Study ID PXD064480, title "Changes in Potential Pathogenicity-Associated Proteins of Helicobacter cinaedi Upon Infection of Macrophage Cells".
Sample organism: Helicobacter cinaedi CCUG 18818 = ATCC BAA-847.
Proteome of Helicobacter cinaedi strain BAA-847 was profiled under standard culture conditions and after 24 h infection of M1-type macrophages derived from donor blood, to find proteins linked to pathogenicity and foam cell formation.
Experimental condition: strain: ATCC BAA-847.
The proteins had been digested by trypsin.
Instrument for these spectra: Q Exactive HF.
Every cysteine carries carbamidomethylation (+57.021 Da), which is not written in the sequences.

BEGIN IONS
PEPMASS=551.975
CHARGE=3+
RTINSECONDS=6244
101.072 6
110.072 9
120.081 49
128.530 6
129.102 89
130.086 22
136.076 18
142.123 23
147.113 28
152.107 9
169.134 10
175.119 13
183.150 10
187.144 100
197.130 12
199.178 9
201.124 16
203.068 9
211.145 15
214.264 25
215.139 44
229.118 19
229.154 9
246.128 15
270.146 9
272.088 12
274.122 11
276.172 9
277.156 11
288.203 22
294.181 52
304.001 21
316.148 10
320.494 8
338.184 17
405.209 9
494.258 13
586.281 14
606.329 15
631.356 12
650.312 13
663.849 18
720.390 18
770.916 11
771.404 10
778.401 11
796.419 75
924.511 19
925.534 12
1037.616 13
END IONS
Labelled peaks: 120.081 (F immonium) | 129.102 (y1-H2O) | 130.086 (y1-NH3) | 136.076 (Y immonium) | 147.113 (y1) | 183.150 (PL-CO internal) | 187.144 (a2) | 197.130 (b2-H2O) | 201.124 (SL internal) | 203.068 (DS internal) | 211.145 (PL internal) | 215.139 (b2) | 229.118 (LD internal) | 276.172 (y2-H2O) | 277.156 (y2-NH3) | 294.181 (y2) | 316.148 (LDS internal) | 405.209 (y3-H2O) | 586.281 (y4) | 606.329 (y10(2+)) | 650.312 (PLYEF internal) | 663.849 (y11(2+)) | 720.390 (y12(2+)) | 770.916 (y13(2+)) | 778.401 (y6-H2O) | 796.419 (y6) | 924.511 (y7) | 1037.616 (y8)
Best hit: ITLDSSLKPLYEFK
P(correct): 99%
Modified residues: none | Elemental formula: C78H124N16O23 | Monoisotopic mass: 1652.9025 Da | Explained intensity: 72% | Backbone bonds with an ion: 10 of 13 | Precursor neutral mass: 1652.903 Da | Order taken from the database: P9-L10, Y11-E12